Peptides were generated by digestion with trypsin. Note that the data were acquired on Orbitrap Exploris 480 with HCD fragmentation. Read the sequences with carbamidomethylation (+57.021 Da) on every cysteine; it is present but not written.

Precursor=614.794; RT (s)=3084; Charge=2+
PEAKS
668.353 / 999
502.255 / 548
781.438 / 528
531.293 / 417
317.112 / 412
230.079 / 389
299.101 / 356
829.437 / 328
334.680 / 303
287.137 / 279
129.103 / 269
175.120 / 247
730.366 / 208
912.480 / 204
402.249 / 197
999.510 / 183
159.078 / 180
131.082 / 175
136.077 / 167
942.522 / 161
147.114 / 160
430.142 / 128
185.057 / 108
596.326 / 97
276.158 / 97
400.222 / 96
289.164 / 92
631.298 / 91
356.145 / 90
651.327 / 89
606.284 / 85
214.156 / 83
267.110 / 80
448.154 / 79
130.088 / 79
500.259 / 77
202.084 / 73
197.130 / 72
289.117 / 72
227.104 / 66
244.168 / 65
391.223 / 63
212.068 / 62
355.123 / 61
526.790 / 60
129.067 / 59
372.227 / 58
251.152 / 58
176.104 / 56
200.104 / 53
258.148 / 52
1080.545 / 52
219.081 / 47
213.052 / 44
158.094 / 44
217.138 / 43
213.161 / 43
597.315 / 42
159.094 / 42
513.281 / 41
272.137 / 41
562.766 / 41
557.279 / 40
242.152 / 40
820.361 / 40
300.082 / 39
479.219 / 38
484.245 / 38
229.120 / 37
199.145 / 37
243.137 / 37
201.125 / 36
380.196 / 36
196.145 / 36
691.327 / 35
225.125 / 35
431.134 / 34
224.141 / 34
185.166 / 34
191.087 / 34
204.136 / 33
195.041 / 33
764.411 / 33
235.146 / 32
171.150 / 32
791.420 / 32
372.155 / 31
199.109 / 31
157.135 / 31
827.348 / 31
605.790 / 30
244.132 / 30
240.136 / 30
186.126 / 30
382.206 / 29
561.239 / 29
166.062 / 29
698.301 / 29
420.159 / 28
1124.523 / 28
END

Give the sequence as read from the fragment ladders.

Charge 2+ and m/z 614.794 put the neutral mass of the precursor at 1227.573 Da.

y series | from C-terminus | start H2O + H+ (19.018):
y1 175.120: +156.102 = R
y2 289.164: +114.044 = N
y3 402.249: +113.085 = L/I
y4 531.293: +129.044 = E
y5 668.353: +137.060 = H
y6 781.438: +113.085 = L/I
y7 912.480: +131.042 = M
y8 999.510: +87.030 = S
What remains between the final y ion and the whole peptide (MH+)? 229.07 = a gap, perhaps D + N

The b ions, taken from the N-terminus, build up from a proton (1.007):
b2 230.079: +229.072 = a gap, perhaps D + N
b3 317.112: +87.033 = S
b4 448.154: +131.042 = M
b5 561.239: +113.085 = L/I
b6 698.301: +137.062 = H
b7 827.348: +129.047 = E
From the last b ion up to MH+ less water: 383.22 = a gap, not read here

That gives <gap 229.072>SMLHELNR; these steps do not settle the rest. Any L could be I.

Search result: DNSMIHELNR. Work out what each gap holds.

- DN: calculated 229.070, observed 229.072
The whole peptide comes to 1227.567 Da, against 1227.573 measured.

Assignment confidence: high
Marked peaks: 175.120: y1 +R, 289.164: y2 +N, 402.249: y3 +L, 531.293: y4 +E, 668.353: y5 +H, 334.680: y5^2, 781.438: y6 +I, 391.223: y6^2, 912.480: y7 +M, 999.510: y8 +S, 500.259: y8^2, 557.279: y9^2 +N, 230.079: b2 +DN, 317.112: b3 +S, 448.154: b4 +M, 561.239: b5 +I, 698.301: b6 +H, 827.348: b7 +E, 158.094: y1-NH3, 272.137: y2-NH3, 513.281: y4-H2O, 651.327: y5-NH3, 764.411: y6-NH3, 212.068: b2-H2O, 213.052: b2-NH3, 299.101: b3-H2O, 300.082: b3-NH3, 430.142: b4-H2O, 202.084: a2, 289.117: a3, 420.159: a4, 605.790: precursor-H2O^2, 606.284: precursor-NH3^2, 191.087: int. SM-CO, 219.081: int. SM, 225.125: int. EL-H2O, 243.137: int. EL, 251.152: int. IH, 267.110: int. HE, 380.196: int. IHE